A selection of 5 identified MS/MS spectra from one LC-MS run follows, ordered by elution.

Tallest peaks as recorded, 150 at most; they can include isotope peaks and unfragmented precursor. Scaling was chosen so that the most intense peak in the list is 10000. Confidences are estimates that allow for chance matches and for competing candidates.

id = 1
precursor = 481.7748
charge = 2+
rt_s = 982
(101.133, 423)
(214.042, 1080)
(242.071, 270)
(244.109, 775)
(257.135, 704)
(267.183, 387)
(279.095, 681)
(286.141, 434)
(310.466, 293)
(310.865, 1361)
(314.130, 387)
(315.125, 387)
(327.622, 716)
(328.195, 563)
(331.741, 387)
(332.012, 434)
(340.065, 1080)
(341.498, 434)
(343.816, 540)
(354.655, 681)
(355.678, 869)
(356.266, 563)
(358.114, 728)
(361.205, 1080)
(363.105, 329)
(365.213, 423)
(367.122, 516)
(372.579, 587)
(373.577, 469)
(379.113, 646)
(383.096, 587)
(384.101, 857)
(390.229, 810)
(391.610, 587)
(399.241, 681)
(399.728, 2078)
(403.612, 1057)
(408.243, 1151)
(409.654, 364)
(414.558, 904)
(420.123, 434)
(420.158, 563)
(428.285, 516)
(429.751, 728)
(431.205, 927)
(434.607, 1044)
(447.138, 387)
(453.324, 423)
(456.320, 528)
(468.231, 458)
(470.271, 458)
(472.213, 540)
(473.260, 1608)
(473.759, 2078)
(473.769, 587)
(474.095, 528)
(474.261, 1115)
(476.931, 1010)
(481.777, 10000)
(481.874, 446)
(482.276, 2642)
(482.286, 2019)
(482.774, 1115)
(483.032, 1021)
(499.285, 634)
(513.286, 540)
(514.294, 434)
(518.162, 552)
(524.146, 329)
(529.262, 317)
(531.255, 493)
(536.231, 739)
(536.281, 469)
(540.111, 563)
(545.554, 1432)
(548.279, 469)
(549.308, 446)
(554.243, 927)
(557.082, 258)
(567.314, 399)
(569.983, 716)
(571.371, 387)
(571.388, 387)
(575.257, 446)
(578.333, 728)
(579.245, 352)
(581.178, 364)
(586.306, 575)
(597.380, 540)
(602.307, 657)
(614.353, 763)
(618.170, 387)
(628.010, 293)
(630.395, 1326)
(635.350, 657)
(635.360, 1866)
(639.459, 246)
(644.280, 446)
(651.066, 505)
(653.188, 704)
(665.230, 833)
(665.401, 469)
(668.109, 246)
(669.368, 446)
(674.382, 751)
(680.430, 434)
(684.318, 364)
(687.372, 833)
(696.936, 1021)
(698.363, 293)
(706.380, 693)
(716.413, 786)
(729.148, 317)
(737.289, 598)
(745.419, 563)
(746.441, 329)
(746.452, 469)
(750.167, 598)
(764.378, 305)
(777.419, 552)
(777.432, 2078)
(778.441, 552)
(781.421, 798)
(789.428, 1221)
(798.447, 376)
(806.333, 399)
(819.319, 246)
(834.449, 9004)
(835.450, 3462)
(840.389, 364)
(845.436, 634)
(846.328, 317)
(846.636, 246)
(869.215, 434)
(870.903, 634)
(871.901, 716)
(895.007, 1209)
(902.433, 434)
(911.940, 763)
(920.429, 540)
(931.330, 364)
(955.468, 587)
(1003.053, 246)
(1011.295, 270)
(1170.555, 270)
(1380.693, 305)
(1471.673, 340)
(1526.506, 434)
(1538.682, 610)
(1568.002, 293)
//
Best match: KGAAVRVDF
Estimated probability: 0.99
Calculated monoisotopic mass: 961.5345 Da
Mass error: +0.6 ppm
Bonds covered: 6 of 8
Peak annotations: b4 = 328.195, b8-H2O++ = 390.229, b8++ = 399.241, prec-NH3++ = 473.260, y4 = 536.281, y5 = 635.350, b7-NH3 = 665.401, y6 = 706.380, y7 = 777.419, y8 = 834.449, y8 13C = 835.450

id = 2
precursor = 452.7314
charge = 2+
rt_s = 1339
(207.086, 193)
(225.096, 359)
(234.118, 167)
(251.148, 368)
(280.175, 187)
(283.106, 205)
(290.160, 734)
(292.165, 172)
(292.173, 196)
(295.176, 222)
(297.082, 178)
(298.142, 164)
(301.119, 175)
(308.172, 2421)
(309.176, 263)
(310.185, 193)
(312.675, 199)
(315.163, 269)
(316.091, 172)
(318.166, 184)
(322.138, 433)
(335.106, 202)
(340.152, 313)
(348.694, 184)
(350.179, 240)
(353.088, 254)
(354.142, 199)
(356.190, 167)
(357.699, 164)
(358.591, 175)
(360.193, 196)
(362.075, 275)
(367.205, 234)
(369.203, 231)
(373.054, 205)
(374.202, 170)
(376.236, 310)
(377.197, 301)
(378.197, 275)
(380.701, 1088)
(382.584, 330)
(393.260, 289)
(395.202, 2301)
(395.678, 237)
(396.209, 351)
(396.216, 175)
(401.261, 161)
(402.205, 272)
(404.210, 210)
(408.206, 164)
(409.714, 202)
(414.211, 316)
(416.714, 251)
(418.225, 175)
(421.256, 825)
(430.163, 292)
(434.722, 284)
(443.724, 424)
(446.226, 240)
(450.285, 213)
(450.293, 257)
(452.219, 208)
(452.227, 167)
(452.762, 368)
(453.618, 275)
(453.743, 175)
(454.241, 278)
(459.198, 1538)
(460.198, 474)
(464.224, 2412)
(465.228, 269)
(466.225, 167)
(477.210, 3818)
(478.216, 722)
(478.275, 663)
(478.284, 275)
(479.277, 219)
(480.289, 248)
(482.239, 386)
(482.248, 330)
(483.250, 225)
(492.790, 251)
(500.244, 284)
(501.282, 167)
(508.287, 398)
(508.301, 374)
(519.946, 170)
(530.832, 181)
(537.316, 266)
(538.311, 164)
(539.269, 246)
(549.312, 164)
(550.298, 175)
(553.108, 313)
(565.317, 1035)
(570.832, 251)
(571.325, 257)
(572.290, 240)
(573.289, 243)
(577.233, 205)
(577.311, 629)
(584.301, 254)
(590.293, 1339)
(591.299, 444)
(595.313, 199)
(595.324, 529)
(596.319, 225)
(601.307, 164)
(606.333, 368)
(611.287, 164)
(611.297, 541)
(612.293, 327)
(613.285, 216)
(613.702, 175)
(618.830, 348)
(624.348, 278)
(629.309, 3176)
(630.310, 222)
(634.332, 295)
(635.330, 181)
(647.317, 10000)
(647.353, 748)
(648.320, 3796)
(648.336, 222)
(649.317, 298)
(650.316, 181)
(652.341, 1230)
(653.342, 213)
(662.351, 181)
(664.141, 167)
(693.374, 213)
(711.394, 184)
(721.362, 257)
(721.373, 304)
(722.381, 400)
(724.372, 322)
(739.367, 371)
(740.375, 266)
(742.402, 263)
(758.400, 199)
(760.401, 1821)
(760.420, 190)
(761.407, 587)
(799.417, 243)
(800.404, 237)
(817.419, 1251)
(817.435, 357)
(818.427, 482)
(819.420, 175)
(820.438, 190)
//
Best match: SGLGLHSSF
Estimated probability: 0.99
Calculated monoisotopic mass: 903.4450 Da
Mass error: +3.6 ppm
Bonds covered: 8 of 8
Peak annotations: HS-H2O internal = 207.086, HS internal = 225.096, LH internal = 251.148, GLH internal = 308.172, GLH internal 13C = 309.176, b4 = 315.163, y3-H2O = 322.138, y3 = 340.152, y7++ = 380.701, GLHS internal = 395.202, GLHS internal 13C = 396.209, LGLH internal = 421.256, prec-H2O++ = 443.724, y4-H2O = 459.198, y4-H2O 13C = 460.198, y4 = 477.210, y4 13C = 478.216, a6 = 537.316, b6 = 565.317, y5-H2O = 572.290, y5 = 590.293, y5 13C = 591.299, a7 = 624.348, y6-H2O = 629.309, y6-H2O 13C = 630.310, b7-H2O = 634.332, b7-H2O 13C = 635.330, y6 = 647.317, y6 13C = 648.320, y6 13C2 = 649.317, y6 13C3 = 650.316, b7 = 652.341, b7 13C = 653.342, b8-H2O = 721.362, b8 = 739.367, b8 13C = 740.375, y7-H2O = 742.402, y7 = 760.401, y7 13C = 761.407, y8-H2O = 799.417, y8 = 817.419, y8 13C = 818.427

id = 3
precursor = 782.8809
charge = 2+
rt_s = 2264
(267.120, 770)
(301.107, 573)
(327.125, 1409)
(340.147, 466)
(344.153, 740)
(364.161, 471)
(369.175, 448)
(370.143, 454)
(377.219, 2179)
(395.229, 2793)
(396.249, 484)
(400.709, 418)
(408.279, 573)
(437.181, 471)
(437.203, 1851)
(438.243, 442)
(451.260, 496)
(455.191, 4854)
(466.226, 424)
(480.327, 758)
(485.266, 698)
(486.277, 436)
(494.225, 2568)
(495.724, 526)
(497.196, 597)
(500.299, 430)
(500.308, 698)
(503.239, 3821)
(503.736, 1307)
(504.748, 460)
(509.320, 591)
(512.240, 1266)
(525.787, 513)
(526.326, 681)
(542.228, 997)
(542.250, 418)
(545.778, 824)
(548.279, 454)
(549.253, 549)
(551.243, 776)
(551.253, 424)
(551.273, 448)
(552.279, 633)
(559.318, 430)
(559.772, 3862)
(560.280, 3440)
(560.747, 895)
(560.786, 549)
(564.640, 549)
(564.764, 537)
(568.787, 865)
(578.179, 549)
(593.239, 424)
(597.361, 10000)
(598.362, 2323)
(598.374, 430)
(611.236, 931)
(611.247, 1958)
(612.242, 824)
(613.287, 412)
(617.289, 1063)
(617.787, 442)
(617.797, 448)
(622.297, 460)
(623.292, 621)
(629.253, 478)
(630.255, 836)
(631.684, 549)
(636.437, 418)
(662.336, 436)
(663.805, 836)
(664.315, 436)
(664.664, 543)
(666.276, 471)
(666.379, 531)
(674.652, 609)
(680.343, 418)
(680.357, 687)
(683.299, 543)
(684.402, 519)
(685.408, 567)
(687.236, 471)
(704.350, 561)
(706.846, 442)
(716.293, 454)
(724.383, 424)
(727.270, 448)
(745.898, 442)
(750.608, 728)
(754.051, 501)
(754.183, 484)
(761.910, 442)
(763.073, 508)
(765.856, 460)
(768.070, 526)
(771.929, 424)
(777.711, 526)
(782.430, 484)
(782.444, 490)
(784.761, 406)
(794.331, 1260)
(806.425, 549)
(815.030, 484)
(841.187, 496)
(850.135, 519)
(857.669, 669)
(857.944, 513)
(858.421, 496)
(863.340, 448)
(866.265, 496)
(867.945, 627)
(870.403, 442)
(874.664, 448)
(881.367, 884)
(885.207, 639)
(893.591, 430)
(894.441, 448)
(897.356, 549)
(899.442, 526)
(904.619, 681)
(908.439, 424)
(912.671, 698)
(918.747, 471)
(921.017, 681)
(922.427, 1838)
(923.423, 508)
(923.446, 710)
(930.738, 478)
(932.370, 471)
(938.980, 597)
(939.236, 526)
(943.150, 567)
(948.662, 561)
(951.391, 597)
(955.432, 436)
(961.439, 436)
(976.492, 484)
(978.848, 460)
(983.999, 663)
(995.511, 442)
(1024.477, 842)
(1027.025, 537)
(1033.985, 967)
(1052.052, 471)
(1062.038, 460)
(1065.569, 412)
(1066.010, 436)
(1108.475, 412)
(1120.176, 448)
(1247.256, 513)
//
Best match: (pyro)-QLDPGGDQSSPPVTLA
Estimated probability: 0.99
Calculated monoisotopic mass: 1563.7417 Da
Mass error: +3.6 ppm
Bonds covered: 9 of 15
Peak annotations: b3 = 340.147, SSPP internal = 369.175, PPVT internal = 395.229, b4 = 437.203, PGGDQ internal = 455.191, b5 = 494.225, y5 = 500.308, b6 = 551.243, y6 = 597.361, y6 13C = 598.362, b7 = 666.276, y7-H2O = 666.379, y7 = 684.402, b8 = 794.331, b9-H2O = 863.340, b9 = 881.367

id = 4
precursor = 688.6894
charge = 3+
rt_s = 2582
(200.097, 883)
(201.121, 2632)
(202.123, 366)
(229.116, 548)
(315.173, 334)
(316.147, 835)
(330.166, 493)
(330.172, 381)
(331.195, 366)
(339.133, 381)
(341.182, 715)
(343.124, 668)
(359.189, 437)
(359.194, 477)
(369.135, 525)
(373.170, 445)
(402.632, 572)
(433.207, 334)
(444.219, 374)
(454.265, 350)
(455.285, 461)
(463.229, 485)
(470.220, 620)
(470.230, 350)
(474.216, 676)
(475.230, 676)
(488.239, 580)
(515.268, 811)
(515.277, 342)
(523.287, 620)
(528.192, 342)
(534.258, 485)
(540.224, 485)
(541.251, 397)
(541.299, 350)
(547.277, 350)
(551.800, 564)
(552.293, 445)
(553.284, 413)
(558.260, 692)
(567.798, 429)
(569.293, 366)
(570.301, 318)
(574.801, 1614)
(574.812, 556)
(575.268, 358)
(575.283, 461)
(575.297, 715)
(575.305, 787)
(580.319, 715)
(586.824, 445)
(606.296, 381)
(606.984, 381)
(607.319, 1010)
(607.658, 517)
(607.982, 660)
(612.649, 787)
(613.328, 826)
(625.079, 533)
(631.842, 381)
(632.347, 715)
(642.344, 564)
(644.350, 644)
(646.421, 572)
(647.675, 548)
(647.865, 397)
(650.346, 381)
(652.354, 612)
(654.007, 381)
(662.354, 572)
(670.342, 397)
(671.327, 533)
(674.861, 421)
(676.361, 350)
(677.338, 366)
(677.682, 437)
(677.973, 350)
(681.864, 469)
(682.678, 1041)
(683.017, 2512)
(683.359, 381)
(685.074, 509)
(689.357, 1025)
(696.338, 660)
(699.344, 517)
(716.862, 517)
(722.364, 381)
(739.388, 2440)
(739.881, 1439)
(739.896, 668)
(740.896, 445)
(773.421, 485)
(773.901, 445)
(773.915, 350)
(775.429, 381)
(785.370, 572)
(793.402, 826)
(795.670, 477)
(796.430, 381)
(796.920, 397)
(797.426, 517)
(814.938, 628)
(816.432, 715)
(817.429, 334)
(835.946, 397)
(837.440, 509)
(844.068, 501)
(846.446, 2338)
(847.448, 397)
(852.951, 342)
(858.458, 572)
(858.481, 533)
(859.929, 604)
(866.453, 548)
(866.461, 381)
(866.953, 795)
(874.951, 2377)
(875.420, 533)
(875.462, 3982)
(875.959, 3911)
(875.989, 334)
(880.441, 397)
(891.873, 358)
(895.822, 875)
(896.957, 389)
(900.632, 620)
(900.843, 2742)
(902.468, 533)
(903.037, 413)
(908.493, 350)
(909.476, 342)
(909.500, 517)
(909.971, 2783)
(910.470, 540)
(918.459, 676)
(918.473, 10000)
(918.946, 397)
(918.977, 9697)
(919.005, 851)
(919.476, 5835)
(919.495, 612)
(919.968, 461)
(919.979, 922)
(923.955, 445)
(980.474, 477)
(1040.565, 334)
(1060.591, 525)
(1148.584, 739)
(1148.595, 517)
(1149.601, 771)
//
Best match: DLSGTLESIPDKLKEFGNT
Estimated probability: 0.90
Calculated monoisotopic mass: 2063.0423 Da
Mass error: +2.0 ppm
Bonds covered: 8 of 18
Peak annotations: a2 = 201.121, a2 13C = 202.123, b2 = 229.116, b3 = 316.147, LES internal = 330.166, PDK internal = 341.182, LSGT internal = 359.194, b4 = 373.170, IPDK internal = 454.265, b5 = 474.216, b6-H2O = 569.293, y10++ = 574.801, y17+++ = 612.649, y18+++ = 650.346, y12++ = 674.861, b13-H2O++ = 676.361, y6-H2O = 677.338, prec-H2O+++ = 682.678, prec-NH3+++ = 683.017, y13++ = 739.388, y13++ 13C = 739.896, b8-H2O = 785.370, y15-H2O++ = 837.440, y15++ = 846.446, y16-NH3++ = 866.453, y16-NH3++ 13C = 866.953, y16++ = 874.951, y17-H2O++ = 909.476, y17-NH3++ = 909.971, y17-NH3++ 13C = 910.470, y17++ = 918.473, y17++ 13C = 918.977, y17++ 13C2 = 919.476, y8-NH3 = 919.495, y17++ 13C3 = 919.979, y10 = 1148.595

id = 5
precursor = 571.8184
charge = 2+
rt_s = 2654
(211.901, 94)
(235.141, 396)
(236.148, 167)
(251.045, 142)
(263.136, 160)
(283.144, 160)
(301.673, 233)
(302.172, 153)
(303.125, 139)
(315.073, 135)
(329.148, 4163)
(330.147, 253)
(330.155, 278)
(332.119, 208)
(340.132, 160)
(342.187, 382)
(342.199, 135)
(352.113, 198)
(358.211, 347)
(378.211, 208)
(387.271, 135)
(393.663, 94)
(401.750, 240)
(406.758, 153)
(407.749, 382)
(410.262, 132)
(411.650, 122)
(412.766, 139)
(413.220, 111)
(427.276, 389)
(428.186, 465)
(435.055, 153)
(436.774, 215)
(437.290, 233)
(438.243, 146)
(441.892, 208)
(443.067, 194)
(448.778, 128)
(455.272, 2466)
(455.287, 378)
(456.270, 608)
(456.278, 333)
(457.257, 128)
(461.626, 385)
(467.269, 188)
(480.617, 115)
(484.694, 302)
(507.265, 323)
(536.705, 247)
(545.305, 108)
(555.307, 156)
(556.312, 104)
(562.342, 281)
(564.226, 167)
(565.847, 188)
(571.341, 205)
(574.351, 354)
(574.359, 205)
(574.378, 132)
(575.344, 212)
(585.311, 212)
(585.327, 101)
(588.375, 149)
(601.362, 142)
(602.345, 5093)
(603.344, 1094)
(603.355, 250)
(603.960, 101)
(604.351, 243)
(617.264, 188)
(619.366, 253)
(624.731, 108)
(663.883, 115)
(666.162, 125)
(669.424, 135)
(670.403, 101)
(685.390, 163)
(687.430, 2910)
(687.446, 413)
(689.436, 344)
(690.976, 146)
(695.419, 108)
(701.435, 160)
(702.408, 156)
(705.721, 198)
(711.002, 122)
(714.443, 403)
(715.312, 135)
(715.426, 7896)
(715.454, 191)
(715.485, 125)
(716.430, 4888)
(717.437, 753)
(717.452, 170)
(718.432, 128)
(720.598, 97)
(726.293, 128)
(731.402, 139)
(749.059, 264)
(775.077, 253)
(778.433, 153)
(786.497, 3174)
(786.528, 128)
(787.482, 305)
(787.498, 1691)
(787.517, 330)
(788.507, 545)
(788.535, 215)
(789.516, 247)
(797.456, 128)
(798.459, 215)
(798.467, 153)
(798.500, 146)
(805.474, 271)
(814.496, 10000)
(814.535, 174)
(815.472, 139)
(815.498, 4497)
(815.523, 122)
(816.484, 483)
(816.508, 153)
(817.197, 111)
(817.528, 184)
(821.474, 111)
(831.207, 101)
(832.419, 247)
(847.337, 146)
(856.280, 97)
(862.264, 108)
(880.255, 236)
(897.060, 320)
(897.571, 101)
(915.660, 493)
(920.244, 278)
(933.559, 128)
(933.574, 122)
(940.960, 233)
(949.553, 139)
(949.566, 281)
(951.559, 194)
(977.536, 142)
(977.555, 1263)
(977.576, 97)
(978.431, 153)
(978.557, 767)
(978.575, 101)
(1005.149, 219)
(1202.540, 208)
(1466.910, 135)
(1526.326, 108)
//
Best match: RGQIFIVYF
Estimated probability: 0.98
Calculated monoisotopic mass: 1141.6284 Da
Mass error: -5.4 ppm
Bonds covered: 6 of 8
Peak annotations: VY-CO internal = 235.141, VY internal = 263.136, b5++ = 301.673, b5++ 13C = 302.172, y2 = 329.148, y2 13C = 330.155, b3 = 342.187, b6++ = 358.211, b7++ = 407.749, a4 = 427.276, b4-NH3 = 438.243, b4 = 455.272, b4 13C = 456.278, b5-NH3 = 585.311, b5 = 602.345, b5 13C = 603.344, b5 13C2 = 604.351, a6 = 687.430, b6 = 715.426, b6 13C = 716.430, b6 13C2 = 717.437, a7 = 786.497, a7 13C = 787.498, a7 13C2 = 788.507, a7 13C3 = 789.516, b7-NH3 = 797.456, b7 = 814.496, b7 13C = 815.498, b7 13C2 = 816.508, a8 = 949.566, b8 = 977.555, b8 13C = 978.557

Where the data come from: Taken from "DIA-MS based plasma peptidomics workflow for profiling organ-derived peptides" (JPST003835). The material is from Mus musculus. Sample conditions: material: plasma; extract: endogenous peptide extract. Undigested sample; no protease applied. MS instrument: timsTOF HT.